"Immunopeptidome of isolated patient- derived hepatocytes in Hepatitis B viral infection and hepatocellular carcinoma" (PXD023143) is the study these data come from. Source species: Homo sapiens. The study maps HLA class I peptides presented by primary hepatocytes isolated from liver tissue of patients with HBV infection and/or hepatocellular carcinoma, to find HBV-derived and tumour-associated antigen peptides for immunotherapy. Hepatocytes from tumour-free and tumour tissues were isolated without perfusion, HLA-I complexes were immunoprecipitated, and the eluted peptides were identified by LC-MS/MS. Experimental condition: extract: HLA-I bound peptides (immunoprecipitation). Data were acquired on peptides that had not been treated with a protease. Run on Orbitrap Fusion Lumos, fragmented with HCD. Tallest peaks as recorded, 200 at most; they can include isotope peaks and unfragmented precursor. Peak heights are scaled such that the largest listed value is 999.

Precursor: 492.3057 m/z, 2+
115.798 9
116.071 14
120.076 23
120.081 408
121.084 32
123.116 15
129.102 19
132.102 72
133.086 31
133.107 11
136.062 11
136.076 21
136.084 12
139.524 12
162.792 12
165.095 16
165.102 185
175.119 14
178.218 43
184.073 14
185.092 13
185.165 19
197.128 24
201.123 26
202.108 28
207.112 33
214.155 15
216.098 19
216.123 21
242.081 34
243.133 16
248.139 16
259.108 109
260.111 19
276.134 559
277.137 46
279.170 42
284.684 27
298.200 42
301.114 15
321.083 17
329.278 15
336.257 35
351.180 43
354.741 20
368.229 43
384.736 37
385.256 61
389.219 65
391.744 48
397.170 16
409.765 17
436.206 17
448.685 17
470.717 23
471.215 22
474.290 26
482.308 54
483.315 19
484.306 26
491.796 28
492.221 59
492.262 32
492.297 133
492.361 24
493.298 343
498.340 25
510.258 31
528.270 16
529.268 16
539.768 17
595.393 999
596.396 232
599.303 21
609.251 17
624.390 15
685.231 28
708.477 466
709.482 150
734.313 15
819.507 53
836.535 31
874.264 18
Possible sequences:
  FQLPLPRI (prob. 99%)
Elemental formula: C48H78N12O10 | Error: +0.5 ppm | Share of listed intensity explained: 63% | From protein: Zinc finger protein Rlf (RLF, Q13129) | Protein positions: 1716-1723 | Measured neutral mass: 982.597 Da | Residues the ladder does not order: P6-R7
Ions assigned: 120.081 Imm-F, 121.084 Imm-F M+1, 132.102 y1, 133.107 y1 M+1, 248.139 a2, 259.108 b2-NH3, 260.111 b2-NH3 M+1, 276.134 b2, 277.137 b2 M+1, 298.200 y5 2+, 354.741 y6 2+, 368.229 y3-NH3, 385.256 y3, 389.219 b3, 498.340 y4, 595.393 y5, 596.396 y5 M+1, 708.477 y6, 709.482 y6 M+1, 819.507 y7-NH3, 836.535 y7